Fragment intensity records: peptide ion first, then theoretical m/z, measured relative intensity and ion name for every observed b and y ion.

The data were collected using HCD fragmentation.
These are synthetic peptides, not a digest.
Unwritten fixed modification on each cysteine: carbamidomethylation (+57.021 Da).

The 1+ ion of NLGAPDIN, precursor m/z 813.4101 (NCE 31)
133.061	4	y1
228.134	33	b2
246.145	20	y2
285.156	38	b3
356.193	12	b4
361.172	3	y3
458.225	100	y4
529.262	8	y5
568.273	3	b6
586.283	3	y6
681.357	6	b7

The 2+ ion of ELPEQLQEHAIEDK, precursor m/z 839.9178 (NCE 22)
147.113	2	y1
243.134	2	b2
262.140	5	y2
391.182	4	y3
504.266	2	y4
575.304	2	y5
597.288	2	b5
605.807	2	y10^2+
710.372	5	b6
712.362	3	y6
718.854	100	y12^2+
766.865	1	b13^2+
775.396	4	y13^2+
841.405	2	y7
969.464	4	y8
1082.548	4	y9
1175.569	2	b10
1210.606	2	y10
1288.653	2	b11
1417.696	2	b12
1436.702	4	y12
1532.723	2	b13

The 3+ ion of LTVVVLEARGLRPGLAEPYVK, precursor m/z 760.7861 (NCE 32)
147.113	34	y1
215.139	12	b2
246.181	20	y2
314.207	4	b3
409.245	2	y3
413.276	5	b4
506.297	17	y4
512.344	1	b5
654.411	8	b12^2+
706.377	2	y6
763.944	5	y14^2+
787.991	1	b15^2+
823.509	8	b16^2+
828.465	2	y15^2+
876.483	5	y8
885.007	7	y16^2+
888.031	100	b17^2+
934.541	11	y17^2+
936.557	5	b18^2+
973.535	4	y9
984.075	16	y18^2+
1018.089	67	b19^2+
1033.610	16	y19^2+
1067.623	28	b20^2+
1084.134	11	y20^2+

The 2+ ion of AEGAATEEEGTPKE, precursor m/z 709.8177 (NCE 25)
148.060	2	y1
201.087	57	b2
258.108	49	b3
276.155	6	y2
329.146	45	b4
373.208	100	y3
400.183	25	b5
474.256	10	y4
501.230	10	b6
510.230	3	y9^2+
531.277	16	y5
545.749	4	y10^2+
581.267	2	y11^2+
609.778	21	y12^2+
630.273	6	b7
636.291	2	b13^2+
660.320	13	y6
674.299	8	y13^2+
759.316	4	b8
789.362	19	y7
888.358	5	b9
918.405	28	y8
945.380	3	b10
1019.453	59	y9
1046.427	17	b11
1090.490	54	y10
1161.527	9	y11
1218.548	45	y12

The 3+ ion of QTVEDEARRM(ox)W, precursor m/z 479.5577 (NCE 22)
205.097	12	y1
230.114	3	b2
329.182	2	b3
368.190	10	y5^2+
432.711	12	y6^2+
458.225	8	b4
490.224	40	y7^2+
554.746	100	y8^2+
604.280	52	y9^2+
654.804	12	y10^2+

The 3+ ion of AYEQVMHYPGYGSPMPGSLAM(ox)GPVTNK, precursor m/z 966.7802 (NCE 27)
147.113	6	y1
235.108	11	b2
261.156	6	y2
362.203	17	y3
558.325	11	y5
591.277	11	b5
594.308	100	y12^2+
615.346	28	y6
708.355	61	y14^2+
742.319	11	b13^2+
751.871	11	y15^2+
762.381	11	y7
790.846	11	b14^2+
833.419	17	y8
856.366	6	b15^2+
859.377	17	b7
938.950	11	y19^2+
946.503	11	y9
1022.440	56	b8
1176.514	11	b10
1187.609	67	y12
1318.649	11	y13
1339.578	11	b11
1396.599	6	b12
1415.702	17	y14
1483.631	39	b13
1711.724	11	b15

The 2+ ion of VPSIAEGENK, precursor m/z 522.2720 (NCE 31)
147.113	2	y1
197.128	9	b2
261.156	10	y2
284.160	5	b3
397.245	1	b4
447.220	10	y4
472.738	100	y9^2+
576.262	9	y5
647.299	31	y6
760.384	16	y7
847.416	42	y8
944.468	16	y9

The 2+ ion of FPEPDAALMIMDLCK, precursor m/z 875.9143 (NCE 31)
147.113	20	y1
245.128	78	b2
307.143	70	y2
374.171	77	b3
420.228	34	y3
535.254	34	y4
586.251	5	b5
657.288	3	b6
666.295	47	y5
689.332	48	y12^2+
728.325	16	b7
779.379	36	y6
802.380	18	y14^2+
841.409	16	b8
910.419	47	y7
972.450	18	b9
1023.504	41	y8
1085.534	9	b10
1094.541	28	y9
1165.578	20	y10
1280.605	14	y11
1331.601	11	b12
1377.657	100	y12
1506.700	15	y13

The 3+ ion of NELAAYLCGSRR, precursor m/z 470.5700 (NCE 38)
175.119	56	y1
244.093	36	b2
357.177	16	b3
374.698	22	y6^2+
456.229	35	y7^2+
475.274	7	y4
491.748	50	y8^2+
527.267	100	y9^2+
583.809	43	y10^2+
635.304	8	y5

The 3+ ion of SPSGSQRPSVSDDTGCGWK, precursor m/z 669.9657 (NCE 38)
147.113	40	y1
185.092	61	b2
272.124	8	b3
333.192	27	y2
390.214	33	y3
399.199	9	b8^2+
550.244	12	y4
607.266	24	y5
700.337	9	b7
701.316	3	b14^2+
708.313	38	y6
732.830	3	y13^2+
796.860	3	y14^2+
797.390	9	b8
823.340	24	y7
840.376	12	y15^2+
868.886	49	y16^2+
912.402	100	y17^2+
938.367	9	y8
960.929	7	y18^2+
983.490	3	b10
1025.399	22	y9
1308.552	15	y12

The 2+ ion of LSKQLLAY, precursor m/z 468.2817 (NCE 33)
182.081	100	y1
201.123	6	b2
253.118	43	y2
285.684	2	b5^2+
329.218	4	b3
457.277	17	b4
570.361	31	b5
607.345	1	y5
683.445	12	b6
735.440	9	y6
754.482	7	b7
822.472	10	y7

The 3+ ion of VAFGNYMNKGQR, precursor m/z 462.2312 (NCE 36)
171.113	32	b2
175.119	31	y1
301.672	3	y5^2+
303.178	8	y2
360.199	56	y3
367.192	11	y6^2+
448.724	20	y7^2+
488.294	30	y4
505.745	10	y8^2+
534.256	32	y9^2+
602.337	80	y5
607.790	11	y10^2+
643.309	2	y11^2+
733.377	100	y6
896.441	51	y7
1010.484	17	y8
1067.505	48	y9

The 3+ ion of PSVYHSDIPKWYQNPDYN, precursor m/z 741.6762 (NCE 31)
133.061	100	y1
185.092	18	b2
284.160	18	b3
292.645	4	b5^2+
296.124	47	y2
336.161	2	b6^2+
393.674	37	b7^2+
411.151	2	y3
447.224	9	b4
450.217	9	b8^2+
498.743	3	b9^2+
508.204	37	y4
562.790	3	b10^2+
584.283	23	b5
622.247	6	y5
655.830	8	b11^2+
671.315	7	b6
737.362	11	b12^2+
786.342	39	b7
801.391	17	b13^2+
858.412	29	b14^2+
899.426	69	b8
964.452	35	b16^2+
996.479	3	b9
1045.984	5	b17^2+
1124.573	3	b10
1473.716	3	b12

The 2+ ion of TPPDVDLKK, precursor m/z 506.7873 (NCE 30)
147.113	18	y1
199.108	31	b2
275.208	4	y2
388.292	8	y3
407.737	20	y7^2+
456.263	75	y8^2+
503.319	3	y4
602.387	7	y5
625.283	3	b6
717.414	6	y6
738.367	2	b7
814.467	100	y7
911.520	3	y8